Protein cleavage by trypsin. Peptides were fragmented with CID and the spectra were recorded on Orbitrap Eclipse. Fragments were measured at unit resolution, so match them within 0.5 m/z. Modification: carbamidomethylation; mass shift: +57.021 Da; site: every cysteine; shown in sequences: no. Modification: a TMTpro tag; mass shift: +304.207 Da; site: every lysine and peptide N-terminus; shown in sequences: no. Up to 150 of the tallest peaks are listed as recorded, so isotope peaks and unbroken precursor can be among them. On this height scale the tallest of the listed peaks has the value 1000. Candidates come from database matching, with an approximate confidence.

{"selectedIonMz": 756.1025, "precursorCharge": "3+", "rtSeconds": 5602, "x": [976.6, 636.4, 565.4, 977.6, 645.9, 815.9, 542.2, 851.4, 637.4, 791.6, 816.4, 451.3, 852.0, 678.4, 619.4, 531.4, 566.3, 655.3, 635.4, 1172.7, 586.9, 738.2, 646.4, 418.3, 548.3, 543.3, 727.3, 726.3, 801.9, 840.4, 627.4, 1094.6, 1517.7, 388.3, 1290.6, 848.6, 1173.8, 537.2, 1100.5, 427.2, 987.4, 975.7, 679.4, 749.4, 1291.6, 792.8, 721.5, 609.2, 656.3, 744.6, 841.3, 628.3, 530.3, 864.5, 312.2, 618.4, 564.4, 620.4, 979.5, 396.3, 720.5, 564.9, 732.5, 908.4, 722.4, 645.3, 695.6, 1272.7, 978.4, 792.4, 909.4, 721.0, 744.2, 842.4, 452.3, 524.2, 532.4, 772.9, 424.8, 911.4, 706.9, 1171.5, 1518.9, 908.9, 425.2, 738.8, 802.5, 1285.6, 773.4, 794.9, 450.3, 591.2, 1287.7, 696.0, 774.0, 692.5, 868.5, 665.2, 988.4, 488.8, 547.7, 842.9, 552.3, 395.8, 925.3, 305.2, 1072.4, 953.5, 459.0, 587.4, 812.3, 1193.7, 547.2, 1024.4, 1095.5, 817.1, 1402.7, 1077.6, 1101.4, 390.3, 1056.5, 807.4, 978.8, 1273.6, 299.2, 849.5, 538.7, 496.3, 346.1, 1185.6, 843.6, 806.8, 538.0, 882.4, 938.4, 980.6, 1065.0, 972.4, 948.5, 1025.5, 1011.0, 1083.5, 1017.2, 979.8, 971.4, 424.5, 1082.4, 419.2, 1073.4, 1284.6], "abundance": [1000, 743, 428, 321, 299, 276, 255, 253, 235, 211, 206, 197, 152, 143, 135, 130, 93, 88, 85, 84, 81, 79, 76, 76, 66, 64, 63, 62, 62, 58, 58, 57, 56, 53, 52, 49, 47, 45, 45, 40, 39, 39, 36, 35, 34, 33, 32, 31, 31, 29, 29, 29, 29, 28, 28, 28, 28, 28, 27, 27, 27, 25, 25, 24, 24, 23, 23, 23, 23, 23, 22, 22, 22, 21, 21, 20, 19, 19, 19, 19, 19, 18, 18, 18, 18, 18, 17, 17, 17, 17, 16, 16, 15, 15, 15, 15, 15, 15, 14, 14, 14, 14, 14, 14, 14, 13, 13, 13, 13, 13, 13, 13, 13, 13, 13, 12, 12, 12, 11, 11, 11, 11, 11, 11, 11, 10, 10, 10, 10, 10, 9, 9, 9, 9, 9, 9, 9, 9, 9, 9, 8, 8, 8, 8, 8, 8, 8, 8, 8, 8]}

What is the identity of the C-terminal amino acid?
Lysine (K)

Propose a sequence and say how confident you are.
  IIFLGQPVDDDIANK (prob. 99%)

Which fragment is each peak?
418.3 -> b1; 419.2 -> b1+i; 451.3 -> y1; 452.3 -> y1+i; 531.4 -> b2; 532.4 -> b2+i; 565.4 -> y2; 566.3 -> y2+i; 586.9 -> b8²⁺; 618.4 -> y3-H2O; 619.4 -> y3-NH3; 620.4 -> y3-NH3+i; 635.4 -> b9-H2O²⁺; 636.4 -> y3; 637.4 -> y3+i; 645.9 -> y9²⁺; 678.4 -> b3; 679.4 -> b3+i; 732.5 -> y4-NH3; 749.4 -> y4; 791.6 -> b4; 792.4 -> b4+i; 815.9 -> b12²⁺; 848.6 -> b5; 849.5 -> b5+i; 851.4 -> b13²⁺; 864.5 -> y5; 976.6 -> b6; 977.6 -> b6+i; 979.5 -> y6; 1094.6 -> y7; 1095.5 -> y7+i; 1172.7 -> b8; 1173.8 -> b8+i; 1272.7 -> y9-H2O; 1273.6 -> y9-H2O+i; 1290.6 -> y9; 1291.6 -> y9+i; 1517.7 -> b11; 1518.9 -> b11+i

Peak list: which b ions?
b1, b2, b3, b4, b5, b6, b8, b11, b12 and b13.